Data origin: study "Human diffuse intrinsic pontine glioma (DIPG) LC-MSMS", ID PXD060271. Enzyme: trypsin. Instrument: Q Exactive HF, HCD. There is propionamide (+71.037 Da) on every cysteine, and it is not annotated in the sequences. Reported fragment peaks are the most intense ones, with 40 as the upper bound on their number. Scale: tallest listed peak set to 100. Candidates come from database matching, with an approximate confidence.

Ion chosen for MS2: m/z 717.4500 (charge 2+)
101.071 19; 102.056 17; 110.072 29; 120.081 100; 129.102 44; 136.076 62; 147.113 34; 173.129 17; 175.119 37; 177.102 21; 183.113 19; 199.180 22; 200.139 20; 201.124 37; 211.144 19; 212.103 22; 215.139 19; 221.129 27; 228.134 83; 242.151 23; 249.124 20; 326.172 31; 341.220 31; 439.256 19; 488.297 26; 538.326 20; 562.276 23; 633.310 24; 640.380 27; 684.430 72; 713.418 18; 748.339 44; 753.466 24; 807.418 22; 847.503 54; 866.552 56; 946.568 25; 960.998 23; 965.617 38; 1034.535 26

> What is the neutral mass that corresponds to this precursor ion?
A neutral mass of 1432.885 Da follows from (m/z − 1.00728) × 2.

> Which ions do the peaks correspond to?
228.134 b2+, 866.552 y8+, 129.102 y1-H2O+, 965.617 y9+, 147.113 y1+, 341.220 b3+, 110.072 Imm-H, 640.380 y6+, 753.466 y7+, 200.139 a2+, 101.071 Imm-Q

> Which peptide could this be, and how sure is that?
LNLQVLLSHVLGK
Confidence in the match: 99%

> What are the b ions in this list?
b2 and b3.

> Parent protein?
Isoform 2 of Myomegalin (PDE4DIP, Q5VU43-2), residues 27 to 39; it is shared, with other genes numbering 1.